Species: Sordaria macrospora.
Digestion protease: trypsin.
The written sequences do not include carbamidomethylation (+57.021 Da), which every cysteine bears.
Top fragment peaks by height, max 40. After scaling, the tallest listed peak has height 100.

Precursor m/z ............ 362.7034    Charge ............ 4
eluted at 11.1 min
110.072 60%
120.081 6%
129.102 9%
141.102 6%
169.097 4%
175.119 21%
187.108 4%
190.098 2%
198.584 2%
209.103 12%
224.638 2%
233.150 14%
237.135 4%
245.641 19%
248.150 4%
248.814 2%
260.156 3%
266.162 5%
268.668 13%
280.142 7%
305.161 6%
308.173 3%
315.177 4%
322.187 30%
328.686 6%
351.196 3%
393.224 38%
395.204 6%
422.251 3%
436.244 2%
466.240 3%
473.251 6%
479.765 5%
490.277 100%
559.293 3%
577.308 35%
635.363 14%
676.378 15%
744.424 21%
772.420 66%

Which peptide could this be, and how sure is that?
HKNLAAHVSPAFR 99%

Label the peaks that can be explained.
110.07 → H immonium
120.08 → F immonium
141.10 → internal PA-CO
169.10 → internal PA
175.12 → y1
187.11 → internal VS
209.10 → internal AH
237.14 → internal HV
245.64 → y4²⁺
248.15 → b2-H2O
266.16 → b2
280.14 → internal AAH
305.16 → y2-NH3
308.17 → internal AHV
322.19 → y2
393.22 → y3
395.20 → internal AHVS
436.24 → b8²⁺
473.25 → y4-NH3
479.77 → b9²⁺
490.28 → y4
559.29 → y5-H2O
577.31 → y5
635.36 → b6
676.38 → y6
744.42 → a7
772.42 → b7

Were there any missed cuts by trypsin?
1 altogether: after K2.